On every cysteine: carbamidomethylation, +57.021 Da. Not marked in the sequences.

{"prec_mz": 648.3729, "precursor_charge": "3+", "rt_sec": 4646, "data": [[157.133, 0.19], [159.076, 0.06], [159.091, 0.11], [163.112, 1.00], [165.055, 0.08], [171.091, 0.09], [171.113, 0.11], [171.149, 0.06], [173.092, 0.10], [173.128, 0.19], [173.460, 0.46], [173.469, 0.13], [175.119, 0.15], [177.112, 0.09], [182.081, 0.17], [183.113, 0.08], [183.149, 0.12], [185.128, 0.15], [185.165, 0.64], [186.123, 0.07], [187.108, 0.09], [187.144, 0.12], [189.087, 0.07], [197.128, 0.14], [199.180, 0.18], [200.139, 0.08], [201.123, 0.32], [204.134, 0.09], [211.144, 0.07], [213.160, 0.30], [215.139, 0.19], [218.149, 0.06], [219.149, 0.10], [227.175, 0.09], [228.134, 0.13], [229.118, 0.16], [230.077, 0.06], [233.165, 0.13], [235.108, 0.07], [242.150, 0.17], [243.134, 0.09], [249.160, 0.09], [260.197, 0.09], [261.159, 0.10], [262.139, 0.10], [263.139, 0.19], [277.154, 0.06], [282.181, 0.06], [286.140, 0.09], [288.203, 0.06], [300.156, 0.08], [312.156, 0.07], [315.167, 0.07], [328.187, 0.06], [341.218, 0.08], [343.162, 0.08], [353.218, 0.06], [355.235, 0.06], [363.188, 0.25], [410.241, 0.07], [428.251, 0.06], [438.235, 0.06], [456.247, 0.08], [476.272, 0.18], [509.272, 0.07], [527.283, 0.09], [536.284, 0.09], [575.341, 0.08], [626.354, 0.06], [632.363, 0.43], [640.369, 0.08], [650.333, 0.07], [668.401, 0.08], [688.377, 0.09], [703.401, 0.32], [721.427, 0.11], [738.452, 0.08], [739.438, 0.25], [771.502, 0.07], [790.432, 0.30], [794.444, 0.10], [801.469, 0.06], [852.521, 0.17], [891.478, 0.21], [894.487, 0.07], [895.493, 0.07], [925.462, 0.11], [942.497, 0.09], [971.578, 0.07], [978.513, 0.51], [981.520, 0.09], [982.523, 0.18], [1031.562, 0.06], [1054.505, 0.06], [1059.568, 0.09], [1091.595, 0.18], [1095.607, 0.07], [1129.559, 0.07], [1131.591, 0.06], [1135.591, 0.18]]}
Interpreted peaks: [(262.139, "y2 +DK"), (363.188, "y3 +T"), (476.272, "y4 +I"), (575.341, "y5 +V"), (632.363, "y6 +G"), (703.401, "y7 +A"), (790.432, "y8 +S"), (891.478, "y9 +T"), (978.513, "y10 +S"), (1091.595, "y11 +I"), (213.160, "b2 +VL"), (328.187, "b3 +N[Deamidated]"), (668.401, "b7"), (739.438, "b8 +A"), (852.521, "b9 +I"), (173.092, "y3-H2O(2+)"), (721.427, "b8-H2O"), (185.165, "a2"), (228.134, "int GLG"), (242.150, "int GIA"), (286.140, "int LN[Deamidated]G"), (315.167, "int SAGV"), (341.218, "int GLGI"), (343.162, "int N[Deamidated]GLG"), (355.235, "int LGIA")]
Plausible peptides: {"VLN[Deamidated]GLGIAIISTSAGVITDK": "98%"}
PTMs: deamidation on N3
Precursor error: -0.9 ppm
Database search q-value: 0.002
Neutral mass: 1942.097 Da
Residues the ladder does not order: V1-L2, G4-I7, D19-K20

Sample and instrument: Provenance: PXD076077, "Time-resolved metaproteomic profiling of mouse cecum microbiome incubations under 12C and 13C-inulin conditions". Cleaved with trypsin. Note that the data were acquired on Orbitrap Fusion with HCD fragmentation.